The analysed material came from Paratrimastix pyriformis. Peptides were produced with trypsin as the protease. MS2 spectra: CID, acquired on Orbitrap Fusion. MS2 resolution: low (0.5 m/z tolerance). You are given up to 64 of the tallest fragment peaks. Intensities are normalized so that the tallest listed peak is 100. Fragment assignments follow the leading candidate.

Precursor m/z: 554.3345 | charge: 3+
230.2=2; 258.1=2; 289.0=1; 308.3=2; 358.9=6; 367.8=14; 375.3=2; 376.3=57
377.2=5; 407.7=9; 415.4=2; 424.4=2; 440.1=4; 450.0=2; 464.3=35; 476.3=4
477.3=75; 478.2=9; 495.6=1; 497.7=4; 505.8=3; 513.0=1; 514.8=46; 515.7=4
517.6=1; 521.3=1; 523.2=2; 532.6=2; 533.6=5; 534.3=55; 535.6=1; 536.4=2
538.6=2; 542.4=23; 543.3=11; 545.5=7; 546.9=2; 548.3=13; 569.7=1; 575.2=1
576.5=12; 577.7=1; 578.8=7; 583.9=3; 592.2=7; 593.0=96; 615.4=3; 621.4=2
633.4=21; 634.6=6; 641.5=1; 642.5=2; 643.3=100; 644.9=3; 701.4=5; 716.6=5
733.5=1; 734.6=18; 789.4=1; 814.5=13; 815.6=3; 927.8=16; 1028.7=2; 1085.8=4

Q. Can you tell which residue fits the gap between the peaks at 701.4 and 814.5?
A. The interval measures 113.1 and matches leucine or isoleucine (L/I), residue mass 113.1.

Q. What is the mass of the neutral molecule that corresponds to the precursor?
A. It is 1659.982 Da, since (m/z − 1.00728) × 3 gives that value.

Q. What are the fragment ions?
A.
y1 +K(+229.16)	376.3
y2 +T	477.3
y3 +V	576.5
y4 +G	633.4
y5 +T	734.6
y5 2+	367.8
y6 2+ +I	424.4
b4	701.4
b5 +L	814.5
b5 2+	407.7
b6 +I	927.8
b6 2+	464.3
b7 2+ +T	514.8
b9 2+ +GV	593.0
b10 2+ +T	643.3
y4-H2O	615.4
y5-H2O 2+	358.9
b7-H2O 2+	505.8
b8-H2O 2+	534.3
b9-H2O 2+	583.9
y1 isotope	377.2
y2 isotope	478.2
b5 isotope	815.6

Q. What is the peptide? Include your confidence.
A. (+229.16)-EVENLITGVTK(+229.16), firm

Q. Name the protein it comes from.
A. 60S ribosomal protein L9 (PAPYR_7380, A0ABQ8UD58), residues 73 to 83.

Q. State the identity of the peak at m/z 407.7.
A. The m/z 407.7 peak is b5 2+, meaning the first 5 residues (EVENL), charge 2+.

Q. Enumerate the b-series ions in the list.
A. b4, b5, b6, b7, b9 and b10.